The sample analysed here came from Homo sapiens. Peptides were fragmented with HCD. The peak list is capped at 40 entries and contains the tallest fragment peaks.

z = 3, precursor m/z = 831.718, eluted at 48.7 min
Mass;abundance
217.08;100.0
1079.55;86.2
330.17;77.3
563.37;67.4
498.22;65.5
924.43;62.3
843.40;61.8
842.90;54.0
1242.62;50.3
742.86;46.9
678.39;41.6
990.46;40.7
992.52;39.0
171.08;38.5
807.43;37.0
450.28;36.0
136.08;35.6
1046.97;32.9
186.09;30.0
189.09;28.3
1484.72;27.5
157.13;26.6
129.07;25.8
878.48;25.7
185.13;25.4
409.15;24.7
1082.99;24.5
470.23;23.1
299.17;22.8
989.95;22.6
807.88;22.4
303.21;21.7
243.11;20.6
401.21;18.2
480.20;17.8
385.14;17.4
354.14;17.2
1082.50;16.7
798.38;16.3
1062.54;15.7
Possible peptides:
1. TDLANMYAEGGQYSNAEDIFRK (almost certain)
Modified residues: none
Calculated monoisotopic mass: 2492.1278 Da
Matched intensity: 85%
Cleavages seen: 15 of 21
Taxon: Homo sapiens
Residues whose order the peaks leave open: T1-D2, A8-E9, G10-Q12, A16-E17, R21-K22
Explained peaks: 136.08 immonium Y | 157.13 LA-CO internal | 185.13 LA internal | 186.09 AN internal | 189.09 a2+ | 217.08 b2+ | 243.11 GGQ internal | 299.17 LAN internal | 303.21 y2+ | 330.17 b3+ | 401.21 b4+ | 409.15 NMY internal | 450.28 y3+ | 498.22 b5-NH3+ | 563.37 y4+ | 678.39 y5+ | 742.86 y13++ | 798.38 y14-H2O++ | 842.90 y15++ | 843.40 y15++ isotope | 878.48 y7+ | 924.43 y16++ | 989.95 y17++ | 990.46 y17++ isotope | 992.52 y8+ | 1046.97 y18++ | 1079.55 y9+ | 1082.50 y19++ | 1082.99 y19++ isotope | 1242.62 y10+ | 1484.72 y13+